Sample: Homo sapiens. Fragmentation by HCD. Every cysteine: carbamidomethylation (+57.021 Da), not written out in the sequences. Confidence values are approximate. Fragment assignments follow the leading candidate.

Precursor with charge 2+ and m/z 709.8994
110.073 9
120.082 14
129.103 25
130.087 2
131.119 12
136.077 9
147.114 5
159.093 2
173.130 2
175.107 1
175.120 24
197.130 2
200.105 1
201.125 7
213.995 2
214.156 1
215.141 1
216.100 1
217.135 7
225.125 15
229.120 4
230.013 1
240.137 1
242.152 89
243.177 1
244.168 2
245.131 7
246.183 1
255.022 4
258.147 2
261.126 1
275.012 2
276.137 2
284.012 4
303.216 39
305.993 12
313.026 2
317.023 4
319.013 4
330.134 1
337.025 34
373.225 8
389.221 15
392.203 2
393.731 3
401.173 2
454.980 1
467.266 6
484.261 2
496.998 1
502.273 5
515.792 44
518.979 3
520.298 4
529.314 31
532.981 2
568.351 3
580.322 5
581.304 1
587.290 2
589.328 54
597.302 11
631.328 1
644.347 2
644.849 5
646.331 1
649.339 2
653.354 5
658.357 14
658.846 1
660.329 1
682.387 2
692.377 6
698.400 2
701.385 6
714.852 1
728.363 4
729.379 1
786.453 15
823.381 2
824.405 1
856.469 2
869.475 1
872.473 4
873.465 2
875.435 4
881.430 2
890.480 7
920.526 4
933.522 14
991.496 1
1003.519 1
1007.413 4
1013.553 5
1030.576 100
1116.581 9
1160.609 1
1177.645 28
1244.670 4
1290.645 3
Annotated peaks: y1 +R = 175.120; y2 +K = 303.216; y4 +PE = 529.314; y5 +E = 658.357; y6 +K = 786.453; y6^2 = 393.731; y7 +F = 933.522; y7^2 = 467.266; y8 +P = 1030.576; y8^2 = 515.792; y9 +F = 1177.645; y9^2 = 589.328; y10^2 +Q = 653.354; b2 +LQ = 242.152; b3 +F = 389.221; b7 = 890.480; b9 +PE = 1116.581; b10 +K = 1244.670; y8-NH3 = 1013.553; y9-NH3 = 1160.609; y9-H2O^2 = 580.322; y10-H2O^2 = 644.347; y10-NH3^2 = 644.849; b2-NH3 = 225.125; b7-H2O = 872.473; b7-NH3 = 873.465; a2 = 214.156; parent-NH3^2 = 701.385; int(FP-CO) = 217.135; int(KE-H2O) = 240.137; int(FP) = 245.131; int(KE) = 258.147; int(QF) = 276.137; int(PFK) = 373.225; int(FPF) = 392.203; int(PFKE) = 502.273; int(FPFK) = 520.298; int(PFKEPE) = 728.363; imm. F = 120.082
Top candidate: LQFPFKEPEKR (0.99)
Modifications: none
Theoretical neutral mass: 1417.7718 Da
Precursor mass error: +8.8 ppm
Intensity explained: 72%